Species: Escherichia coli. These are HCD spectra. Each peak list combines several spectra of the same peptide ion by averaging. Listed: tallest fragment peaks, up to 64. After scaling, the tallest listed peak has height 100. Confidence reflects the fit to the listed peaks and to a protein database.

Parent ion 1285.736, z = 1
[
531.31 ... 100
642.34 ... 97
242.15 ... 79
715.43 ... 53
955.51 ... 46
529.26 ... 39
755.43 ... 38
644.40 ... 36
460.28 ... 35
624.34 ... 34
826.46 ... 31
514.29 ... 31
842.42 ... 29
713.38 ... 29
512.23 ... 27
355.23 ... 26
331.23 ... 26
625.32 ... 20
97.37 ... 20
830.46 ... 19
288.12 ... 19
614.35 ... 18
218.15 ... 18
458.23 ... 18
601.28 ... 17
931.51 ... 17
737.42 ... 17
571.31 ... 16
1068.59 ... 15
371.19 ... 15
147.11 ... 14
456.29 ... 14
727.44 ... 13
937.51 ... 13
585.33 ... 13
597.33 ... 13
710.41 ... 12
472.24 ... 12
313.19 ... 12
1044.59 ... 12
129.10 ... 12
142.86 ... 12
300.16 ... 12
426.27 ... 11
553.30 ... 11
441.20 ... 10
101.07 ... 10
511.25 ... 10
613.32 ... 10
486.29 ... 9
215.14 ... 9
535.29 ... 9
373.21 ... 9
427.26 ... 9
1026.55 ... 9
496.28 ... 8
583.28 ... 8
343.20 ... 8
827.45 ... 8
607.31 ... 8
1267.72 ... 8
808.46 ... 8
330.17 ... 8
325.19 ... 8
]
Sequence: IQLTDAIAELAK, 99%
Mods: none | Share of listed intensity explained: 71% | Bond coverage: 10 of 11 | From protein: UTP--glucose-1-phosphate uridylyltransferase (galF, P0AAB6) | Protein's organism: Escherichia coli
What each peak is: 101.07 imm(Q); 129.10 y1-H2O; 147.11 y1; 215.14 internal LT; 218.15 y2; 242.15 b2; 288.12 internal TDA; 300.16 internal DAI; 325.19 internal QLT-H2O; 330.17 internal LTD; 331.23 y3; 343.20 internal QLT; 355.23 b3; 371.19 internal DAIA; 427.26 internal IAEL; 456.29 b4; 458.23 internal QLTD; 460.28 y4; 531.31 y5; 571.31 b5; 614.35 a6; 624.34 b6-H2O; 625.32 b6-NH3; 642.34 b6; 644.40 y6; 715.43 y7; 727.44 a7; 737.42 b7-H2O; 755.43 b7; 808.46 b8-H2O; 826.46 b8; 830.46 y8; 931.51 y9; 937.51 b9-H2O; 955.51 b9; 1044.59 y10; 1068.59 b10; 1267.72 precursor-H2O